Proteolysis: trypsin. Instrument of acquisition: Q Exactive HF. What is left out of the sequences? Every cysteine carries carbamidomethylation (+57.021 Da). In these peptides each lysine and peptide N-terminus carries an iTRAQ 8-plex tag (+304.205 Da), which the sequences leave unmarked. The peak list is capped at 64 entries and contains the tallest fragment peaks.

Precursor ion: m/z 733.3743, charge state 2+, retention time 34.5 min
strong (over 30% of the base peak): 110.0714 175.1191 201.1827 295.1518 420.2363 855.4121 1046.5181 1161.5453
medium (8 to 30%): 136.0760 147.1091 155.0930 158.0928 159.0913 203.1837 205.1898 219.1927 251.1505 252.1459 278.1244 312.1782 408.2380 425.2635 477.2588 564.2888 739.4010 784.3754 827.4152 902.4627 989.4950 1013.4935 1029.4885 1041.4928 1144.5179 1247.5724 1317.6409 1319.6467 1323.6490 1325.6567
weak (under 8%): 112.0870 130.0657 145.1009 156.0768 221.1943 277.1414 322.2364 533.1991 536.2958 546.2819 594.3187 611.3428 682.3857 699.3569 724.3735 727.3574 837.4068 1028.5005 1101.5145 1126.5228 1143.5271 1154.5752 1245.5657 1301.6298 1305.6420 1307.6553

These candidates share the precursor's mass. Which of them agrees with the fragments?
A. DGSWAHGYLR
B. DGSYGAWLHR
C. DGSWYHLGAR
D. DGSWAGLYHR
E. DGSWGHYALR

Answer: B (DGSYGAWLHR). Matched b and y ions: 7 for A, 17 for B, 7 for C, 9 for D and 7 for E.

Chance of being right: 99%
Peak assignments: 110.0714 (imm H), 112.0870 (imm R-NH3), 136.0760 (imm Y), 158.0928 (y1-NH3), 159.0913 (imm W), 175.1191 (y1), 251.1505 (int. LH), 295.1518 (y2-NH3), 312.1782 (y2), 408.2380 (y3-NH3), 420.2363 (b1), 425.2635 (y3), 477.2588 (b2), 536.2958 (a3), 546.2819 (b3-H2O), 564.2888 (b3), 594.3187 (y4-NH3), 611.3428 (y4), 682.3857 (y5), 699.3569 (a4), 724.3735 (parent-H2O++), 727.3574 (b4), 739.4010 (y6), 784.3754 (b5), 827.4152 (a6), 837.4068 (b6-H2O), 855.4121 (b6), 902.4627 (y7), 989.4950 (y8), 1013.4935 (a7), 1028.5005 (y9-H2O), 1029.4885 (y9-NH3), 1041.4928 (b7), 1046.5181 (y9), 1154.5752 (b8)